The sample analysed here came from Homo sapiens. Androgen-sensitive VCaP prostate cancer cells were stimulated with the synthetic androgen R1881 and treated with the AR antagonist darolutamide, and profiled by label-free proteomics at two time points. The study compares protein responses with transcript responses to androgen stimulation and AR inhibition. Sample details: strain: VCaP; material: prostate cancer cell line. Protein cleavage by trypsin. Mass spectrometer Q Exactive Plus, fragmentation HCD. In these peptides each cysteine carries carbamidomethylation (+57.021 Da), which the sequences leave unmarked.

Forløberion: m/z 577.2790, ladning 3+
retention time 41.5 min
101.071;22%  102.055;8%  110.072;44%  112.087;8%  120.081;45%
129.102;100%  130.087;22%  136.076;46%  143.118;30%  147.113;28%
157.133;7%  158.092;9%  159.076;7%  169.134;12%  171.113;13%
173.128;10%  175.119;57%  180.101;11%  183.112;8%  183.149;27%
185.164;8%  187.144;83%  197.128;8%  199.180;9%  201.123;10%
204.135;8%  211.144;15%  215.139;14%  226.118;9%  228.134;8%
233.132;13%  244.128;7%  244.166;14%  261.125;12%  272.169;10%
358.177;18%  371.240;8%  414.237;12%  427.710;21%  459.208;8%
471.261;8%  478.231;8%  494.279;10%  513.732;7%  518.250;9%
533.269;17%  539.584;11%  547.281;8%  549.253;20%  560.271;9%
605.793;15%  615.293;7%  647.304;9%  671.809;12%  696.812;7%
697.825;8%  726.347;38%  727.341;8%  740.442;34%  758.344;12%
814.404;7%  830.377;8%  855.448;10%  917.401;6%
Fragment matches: 147.113: y1 +K, 244.166: y2 +P, 478.231: y4 +SM[Oxidation], 615.293: y5 +H, 830.377: y8 +GSA, 917.401: y9 +S, 459.208: y9++, 539.584: y15+++, 211.144: b2 +IP, 471.261: b4 +LM[Oxidation], 129.102: y1-H2O, 130.087: y1-NH3, 183.149: a2, 110.072: imm(H)
Possible peptides:
#1 IPLM[Oxidation]LNDSGSAHSM[Oxidation]PK (fairly high, 90%)
Cleavages seen: 9 of 15 | Organism: Homo sapiens | Order taken from the database: L3-M4, L5-D7, G9-A11, S13-M14